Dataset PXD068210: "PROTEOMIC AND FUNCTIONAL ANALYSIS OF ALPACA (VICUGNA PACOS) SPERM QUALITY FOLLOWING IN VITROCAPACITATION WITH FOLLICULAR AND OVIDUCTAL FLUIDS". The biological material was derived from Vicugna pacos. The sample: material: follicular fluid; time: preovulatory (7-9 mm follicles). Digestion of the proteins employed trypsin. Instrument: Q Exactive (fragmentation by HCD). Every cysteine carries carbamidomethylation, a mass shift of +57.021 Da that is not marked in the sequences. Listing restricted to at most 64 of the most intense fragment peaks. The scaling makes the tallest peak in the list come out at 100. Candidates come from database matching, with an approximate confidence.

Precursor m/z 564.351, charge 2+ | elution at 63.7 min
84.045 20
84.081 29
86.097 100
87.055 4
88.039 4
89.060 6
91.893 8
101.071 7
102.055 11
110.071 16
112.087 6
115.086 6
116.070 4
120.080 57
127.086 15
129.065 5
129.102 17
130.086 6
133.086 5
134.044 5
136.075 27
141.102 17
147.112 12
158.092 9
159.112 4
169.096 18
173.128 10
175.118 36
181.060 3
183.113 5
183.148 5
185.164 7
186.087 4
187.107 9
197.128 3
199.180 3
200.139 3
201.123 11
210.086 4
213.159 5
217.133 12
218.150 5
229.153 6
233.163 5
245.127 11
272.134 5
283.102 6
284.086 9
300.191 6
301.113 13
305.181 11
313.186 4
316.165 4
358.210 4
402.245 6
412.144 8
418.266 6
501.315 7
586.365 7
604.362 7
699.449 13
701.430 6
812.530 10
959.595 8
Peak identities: immonium Q-NH3 84.05; immonium L/I 86.10; immonium Q 101.07; immonium R-NH3 112.09; immonium F 120.08; a2 141.10; y1-NH3 158.09; b2 169.10; y1 175.12; internal LQA 313.19; b3 316.17; internal PFL 358.21; y5 586.37; y6 699.45; y7 812.53; y8 959.60
Top candidate: APFLLQALVR
ID confidence: very strong, 99%
Could also be: none
Mods: none | Cleavages seen: 5 of 9 | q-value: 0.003 | Taxon: Vicugna pacos